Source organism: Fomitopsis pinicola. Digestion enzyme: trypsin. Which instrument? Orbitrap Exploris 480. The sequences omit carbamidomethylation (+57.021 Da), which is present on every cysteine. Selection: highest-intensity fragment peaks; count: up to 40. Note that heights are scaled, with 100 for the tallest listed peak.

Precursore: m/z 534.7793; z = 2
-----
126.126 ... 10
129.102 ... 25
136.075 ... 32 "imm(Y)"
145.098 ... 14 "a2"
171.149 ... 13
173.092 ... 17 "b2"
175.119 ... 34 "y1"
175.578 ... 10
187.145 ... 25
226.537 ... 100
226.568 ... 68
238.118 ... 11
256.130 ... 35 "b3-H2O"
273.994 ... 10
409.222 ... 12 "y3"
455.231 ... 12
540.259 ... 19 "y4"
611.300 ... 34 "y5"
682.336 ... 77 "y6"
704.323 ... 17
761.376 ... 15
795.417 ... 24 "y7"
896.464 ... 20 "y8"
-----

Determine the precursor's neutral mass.
1067.544 Da. Working: subtract the proton mass 1.00728 from the m/z, then multiply by 2.

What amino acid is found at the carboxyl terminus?
Arginine, symbol R.

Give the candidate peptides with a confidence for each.
ATTLAAMAYR
Estimated confidence: high, 99%